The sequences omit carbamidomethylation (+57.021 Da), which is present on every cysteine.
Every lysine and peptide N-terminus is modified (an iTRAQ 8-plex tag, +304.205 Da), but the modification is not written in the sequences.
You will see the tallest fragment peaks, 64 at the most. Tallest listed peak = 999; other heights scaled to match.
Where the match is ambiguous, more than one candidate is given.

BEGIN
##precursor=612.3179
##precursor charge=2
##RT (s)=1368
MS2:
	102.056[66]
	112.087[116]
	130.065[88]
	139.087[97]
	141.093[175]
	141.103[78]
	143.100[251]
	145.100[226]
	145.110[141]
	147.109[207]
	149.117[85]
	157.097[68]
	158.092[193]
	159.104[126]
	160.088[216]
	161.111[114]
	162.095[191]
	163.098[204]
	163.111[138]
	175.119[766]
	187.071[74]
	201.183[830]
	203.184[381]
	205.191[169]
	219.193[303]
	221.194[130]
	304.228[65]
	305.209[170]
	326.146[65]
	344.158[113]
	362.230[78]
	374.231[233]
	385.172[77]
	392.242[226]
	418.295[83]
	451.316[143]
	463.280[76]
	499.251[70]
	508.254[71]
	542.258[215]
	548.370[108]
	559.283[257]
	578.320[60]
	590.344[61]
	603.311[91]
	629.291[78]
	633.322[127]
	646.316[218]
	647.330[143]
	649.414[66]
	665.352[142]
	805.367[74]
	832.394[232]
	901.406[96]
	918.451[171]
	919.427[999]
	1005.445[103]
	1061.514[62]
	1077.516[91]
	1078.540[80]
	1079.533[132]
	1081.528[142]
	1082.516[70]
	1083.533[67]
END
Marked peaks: 102.056 is immonium E; 112.087 is immonium R-NH3; 158.092 is y1-NH3; 175.119 is y1; 344.158 is y3-NH3; 385.172 is int(PTGE); 392.242 is b1; 542.258 is y5-NH3; 559.283 is y5; 578.320 is b2; 603.311 is p-H2O^2; 629.291 is y6-NH3; 646.316 is y6; 665.352 is b3; 832.394 is y7
Shortlist:
  SWSPTGER, 0.95
PTMs: only the fixed ones
Formula: C46[13C]7H82N15[15N]O17
Theoretical neutral mass: 1222.6249 Da
Precursor error: -3.0 ppm
Intensity explained: 26%
Bond coverage: 4 of 7
Protein: Hematopoietic progenitor cell antigen CD34 (CD34, P28906)
Location: 316-323
Stretches of unproven order: P4-E7

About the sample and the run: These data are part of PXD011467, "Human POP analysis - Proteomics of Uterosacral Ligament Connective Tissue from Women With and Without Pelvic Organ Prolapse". The biological source of the sample is Homo sapiens. Sample details: material: uterosacral ligament connective tissue. Cleaved with trypsin. What were the spectra measured on? Q Exactive.